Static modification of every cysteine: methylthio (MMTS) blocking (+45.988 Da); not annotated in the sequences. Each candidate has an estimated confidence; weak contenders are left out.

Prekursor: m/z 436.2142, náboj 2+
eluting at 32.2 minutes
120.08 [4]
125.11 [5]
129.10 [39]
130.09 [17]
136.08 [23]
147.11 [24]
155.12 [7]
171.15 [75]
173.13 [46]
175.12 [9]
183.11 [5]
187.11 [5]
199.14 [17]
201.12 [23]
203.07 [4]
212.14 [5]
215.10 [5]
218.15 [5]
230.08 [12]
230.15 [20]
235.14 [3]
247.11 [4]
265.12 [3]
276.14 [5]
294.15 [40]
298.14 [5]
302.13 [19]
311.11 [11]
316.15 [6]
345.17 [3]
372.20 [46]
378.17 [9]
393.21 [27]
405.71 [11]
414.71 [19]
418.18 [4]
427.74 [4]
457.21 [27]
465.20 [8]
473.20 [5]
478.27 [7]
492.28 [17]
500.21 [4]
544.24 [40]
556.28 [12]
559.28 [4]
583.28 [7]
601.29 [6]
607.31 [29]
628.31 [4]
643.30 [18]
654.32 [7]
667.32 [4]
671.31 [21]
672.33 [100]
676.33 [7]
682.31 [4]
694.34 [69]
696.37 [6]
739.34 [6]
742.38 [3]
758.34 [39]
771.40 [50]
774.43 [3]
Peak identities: y1 = 147.11 | y2 = 294.15 | y3 = 457.21 | y4 = 556.28 | y5 = 671.31 | y6 = 758.34 | b2 = 201.12 | b3 = 316.15 | y1-H2O = 129.10 | y1-NH3 = 130.09 | y2-CH4SO = 230.15 | y2-H2O = 276.14 | y3-CH4SO = 393.21 | y4-CH4SO = 492.28 | y5-CH4SO = 607.31 | y6-CH4SO = 694.34 | b2-H2O = 183.11 | b3-H2O = 298.14 | a2 = 173.13 | int SDV = 302.13 | int DVY = 378.17 | int SDVY = 465.20 | imm. Y = 136.08
Suggested sequence: LSDVYM[Oxidation]K
Certainty: almost certain, 99%
Mods: oxidation on M6; Formula: C38H62N8O13S; Calculated mass: 870.4157 Da; Mass error: -2.1 ppm; Cleavages seen: 6 of 6; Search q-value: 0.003; Species: Marchantia polymorpha

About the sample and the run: Taxon: Marchantia polymorpha. The protein sample was treated with trypsin for digestion. Fragment spectra were generated by HCD and measured on Orbitrap Exploris 480.